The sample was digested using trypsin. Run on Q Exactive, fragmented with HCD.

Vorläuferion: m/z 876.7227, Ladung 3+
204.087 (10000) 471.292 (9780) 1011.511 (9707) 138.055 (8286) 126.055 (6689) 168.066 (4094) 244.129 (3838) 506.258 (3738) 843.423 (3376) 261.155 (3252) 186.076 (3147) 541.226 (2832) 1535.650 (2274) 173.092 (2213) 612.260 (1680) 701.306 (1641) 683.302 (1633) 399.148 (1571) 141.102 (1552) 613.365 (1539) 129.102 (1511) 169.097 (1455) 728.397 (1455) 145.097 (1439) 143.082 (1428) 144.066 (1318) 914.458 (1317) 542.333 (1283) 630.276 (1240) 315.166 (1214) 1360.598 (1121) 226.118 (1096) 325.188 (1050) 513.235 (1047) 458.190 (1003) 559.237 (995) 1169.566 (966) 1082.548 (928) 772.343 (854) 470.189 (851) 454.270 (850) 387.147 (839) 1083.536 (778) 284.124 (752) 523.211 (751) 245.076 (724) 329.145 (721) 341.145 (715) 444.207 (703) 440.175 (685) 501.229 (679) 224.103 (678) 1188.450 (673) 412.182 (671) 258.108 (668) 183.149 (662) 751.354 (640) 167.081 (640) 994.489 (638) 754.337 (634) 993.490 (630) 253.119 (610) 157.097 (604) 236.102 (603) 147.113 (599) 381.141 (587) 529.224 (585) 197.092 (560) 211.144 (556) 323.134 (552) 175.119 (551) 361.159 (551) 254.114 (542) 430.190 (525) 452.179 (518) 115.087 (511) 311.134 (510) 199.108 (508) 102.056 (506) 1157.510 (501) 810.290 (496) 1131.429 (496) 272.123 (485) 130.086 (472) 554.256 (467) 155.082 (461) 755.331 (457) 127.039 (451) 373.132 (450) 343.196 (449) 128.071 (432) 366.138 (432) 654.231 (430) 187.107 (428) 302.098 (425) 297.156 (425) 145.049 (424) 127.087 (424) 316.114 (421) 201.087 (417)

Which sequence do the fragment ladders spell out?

For the precursor at m/z 876.7227 in charge state 3+, the neutral mass is 2627.146 Da.

y ladder (C-terminus first), start = water + proton (19.018):
y1 147.113: +128.095 = K
y2 261.155: +114.042 = N
y4 471.292: +210.137 = tentatively L/I + P, order unknown
y5 542.333: +71.041 = A
y6 613.365: +71.032 = A
y7 728.397: +115.032 = D
y8 843.423: +115.026 = maybe D
y9 914.458: +71.035 = A
y10 1011.511: +97.053 = P
y11 1082.548: +71.037 = A
y12 1169.566: +87.018 = S
MH+ - last y ion: 1458.59 = a gap, not read here

Series: b; read from: N-terminus; start: a proton (1.007):
b2 173.092: +172.085 = tentatively A + T, order unknown
b3 244.129: +71.037 = A
b4 315.166: +71.037 = A
b5 444.207: +129.041 = E
b6 559.237: +115.030 = D
b7 630.276: +71.039 = A
b8 701.306: +71.030 = A
b9 772.343: +71.037 = A
b(n) 1131.429: +359.086 = a gap, not read here
b(n) 1188.450: +57.021 = G

Across the two ladders, b 1188.450 to the complement of y 1169.566: 271.14 = tentatively D + R, order unknown

The steps fix <gap 172.085>AAEDAAA<gap 359.086>G<gap 271.14>SAPA<gap 115.026>DAA<gap 210.137>NK, where a mass stands for residues that they leave open.

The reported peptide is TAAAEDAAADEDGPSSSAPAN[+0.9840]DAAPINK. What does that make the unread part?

The gap of 172.085 is TA, calculated 172.085.
The gap of 359.086 is DED, calculated 359.096.
The gap of 271.14 is PSS, calculated 271.117.
The gap of 115.026 is N[+0.9840], calculated 115.027.
The gap of 210.137 is PI, calculated 210.137.
Its calculated mass is 2627.147 Da, and the precursor gives 2627.146.

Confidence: near certain, 99%
Ion assignments: imm(E) (102.056), AA-CO internal (115.087), y1-H2O (129.102), y1-NH3 (130.086), AP-CO internal (141.102), AA internal (143.082), a2 (145.097), y1 (147.113), b2-H2O (155.082), AP internal (169.097), b2 (173.092), PI-CO internal (183.149), AE internal (201.087), PI internal (211.144), b3-H2O (226.118), b3 (244.129), ED internal (245.076), AAE-H2O internal (254.114), DAA internal (258.108), y2 (261.155), AAE internal (272.123), PAN[+0.9840] internal (284.124), b4-H2O (297.156), EDG internal (302.098), b4 (315.166), AED internal (316.114), PIN internal (325.188), DAAA internal (329.145), AN[+0.9840]DA internal (373.132), EDGP internal (399.148), PSSSA internal (430.190), b5 (444.207), y4-NH3 (454.270), PAN[+0.9840]DA internal (470.189), y4 (471.292), y10 2+ (506.258), b6-H2O (541.226), y5 (542.333), b6 (559.237), b7-H2O (612.260), y6 (613.365), b7 (630.276), b8-H2O (683.302), b8 (701.306), y7 (728.397), b9-H2O (754.337), b9 (772.343), y8 (843.423), y9 (914.458), y10-H2O (993.490), y10-NH3 (994.489), y10 (1011.511), y11 (1082.548), b12 (1131.429), y24 2+ (1157.510), y12 (1169.566), b13 (1188.450)